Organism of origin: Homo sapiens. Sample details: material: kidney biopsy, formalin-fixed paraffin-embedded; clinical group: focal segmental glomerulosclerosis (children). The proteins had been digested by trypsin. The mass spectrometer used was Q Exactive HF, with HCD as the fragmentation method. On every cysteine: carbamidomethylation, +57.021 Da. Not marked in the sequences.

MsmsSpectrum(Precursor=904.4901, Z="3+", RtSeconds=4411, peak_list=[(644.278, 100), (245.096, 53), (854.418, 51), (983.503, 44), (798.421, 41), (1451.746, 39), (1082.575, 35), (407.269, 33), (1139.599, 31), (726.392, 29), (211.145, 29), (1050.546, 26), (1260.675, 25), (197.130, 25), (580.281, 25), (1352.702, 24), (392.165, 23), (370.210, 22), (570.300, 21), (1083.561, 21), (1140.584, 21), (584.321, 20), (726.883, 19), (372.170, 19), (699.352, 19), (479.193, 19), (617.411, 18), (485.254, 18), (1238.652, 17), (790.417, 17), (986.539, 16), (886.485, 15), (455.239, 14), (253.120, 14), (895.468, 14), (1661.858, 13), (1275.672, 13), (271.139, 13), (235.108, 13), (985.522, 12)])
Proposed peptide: YAHLVDVGQVGVNVPIPVPLPM[Oxidation]FSF - 75% or YAHLVDVGQVGVNVPIPVPLP[Oxidation]MFSF - 25%
Localization is not certain.
Protein: Methylmalonate-semialdehyde/malonate-semialdehyde dehydrogenase [acylating], mitochondrial (ALDH6A1, Q02252)
Species: Homo sapiens
Peak identities under the best match:
y2	253.12
y5	644.28
y7	854.42
y9	1050.55
y11	1260.68
b2	235.11
b3	372.17
b4	485.25
b5	584.32
b6	699.35
b7	798.42
b9	983.50
b10	1082.58
b11	1139.60
b11²⁺	570.30
b12	1238.65
b13	1352.70
b14²⁺	726.39
y5-CH4SO	580.28
y7-CH4SO	790.42
y9-CH4SO	986.54
internal VP	197.13
internal PI	211.15
internal PM[Oxidation]	245.10
internal VGVN	370.21
internal PM[Oxidation]F	392.17
internal VPIP	407.27
internal PLPM[Oxidation]	455.24
internal PIPVPL	617.41